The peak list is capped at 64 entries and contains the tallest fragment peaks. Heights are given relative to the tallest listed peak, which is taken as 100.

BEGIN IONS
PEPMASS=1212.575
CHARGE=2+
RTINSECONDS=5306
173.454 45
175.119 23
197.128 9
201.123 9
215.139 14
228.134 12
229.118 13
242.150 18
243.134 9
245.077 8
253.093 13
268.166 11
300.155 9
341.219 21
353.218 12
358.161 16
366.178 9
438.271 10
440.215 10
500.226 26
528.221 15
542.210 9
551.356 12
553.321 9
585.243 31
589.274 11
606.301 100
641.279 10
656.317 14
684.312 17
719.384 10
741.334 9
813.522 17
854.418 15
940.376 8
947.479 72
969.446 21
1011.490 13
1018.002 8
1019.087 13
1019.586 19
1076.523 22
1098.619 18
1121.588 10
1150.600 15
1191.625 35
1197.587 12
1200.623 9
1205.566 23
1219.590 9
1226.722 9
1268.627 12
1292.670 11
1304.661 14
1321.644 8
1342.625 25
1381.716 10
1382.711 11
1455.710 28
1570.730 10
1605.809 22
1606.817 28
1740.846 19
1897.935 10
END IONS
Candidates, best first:
1. DFAGHGVGLDLHEEPMIPNYGR	firm
Modified residues: none | Chemical formula: C107H158N30O33S | Calculated monoisotopic mass: 2423.1328 Da | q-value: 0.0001 | Protein: Methionine aminopeptidase (map, D5RBQ2) | Measured neutral mass: 2423.135 Da | Order not shown by the fragments: D1-H5, P15-M16, P18-G21
Fragment annotation:
  175.119 y1+
  201.123 int(LD-CO)
  229.118 int(LD)
  366.178 int(DLH)
  500.226 a5+
  528.221 b5+
  585.243 b6+
  589.274 y5-NH3+
  606.301 y5+
  656.317 a7+
  684.312 b7+
  719.384 y6+
  741.334 b8+
  854.418 b9+
  947.479 y8+
  969.446 b10+
  1076.523 y9+
  1205.566 y10+
  1219.590 b12+
  1342.625 y11+
  1455.710 y12+
  1570.730 y13+
  1740.846 y15+

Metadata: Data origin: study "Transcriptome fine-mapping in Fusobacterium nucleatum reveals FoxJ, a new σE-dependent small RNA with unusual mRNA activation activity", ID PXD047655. This sample is of Fusobacterium nucleatum subsp. nucleatum ATCC 23726 origin. Sample conditions: strain: ATCC 23726; material: cells; genome: NZ_CP028109.1. Protein cleavage by trypsin. The peptide ions were fragmented by HCD; the mass spectrometer was Orbitrap Fusion.